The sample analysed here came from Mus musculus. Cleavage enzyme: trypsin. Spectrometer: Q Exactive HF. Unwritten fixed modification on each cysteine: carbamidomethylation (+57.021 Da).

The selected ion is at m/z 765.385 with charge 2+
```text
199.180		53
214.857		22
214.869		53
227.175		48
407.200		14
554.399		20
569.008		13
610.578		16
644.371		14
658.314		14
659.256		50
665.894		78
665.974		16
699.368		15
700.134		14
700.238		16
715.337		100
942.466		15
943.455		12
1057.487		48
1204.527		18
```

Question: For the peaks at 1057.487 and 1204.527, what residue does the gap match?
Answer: The interval measures 147.040 and matches methionine (M) with oxidation, residue mass 147.035.

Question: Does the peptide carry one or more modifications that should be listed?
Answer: Reportable modification: yes; oxidation on M4.

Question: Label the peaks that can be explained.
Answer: 199.180 (a2) | 227.175 (b2) | 658.314 (y5) | 715.337 (y6) | 942.466 (y8) | 1057.487 (y9) | 1204.527 (y10)

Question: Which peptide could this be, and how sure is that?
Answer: LIVM[+15.9949]DNLGPEQER
Probability correct: 0.99

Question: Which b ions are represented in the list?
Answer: b2.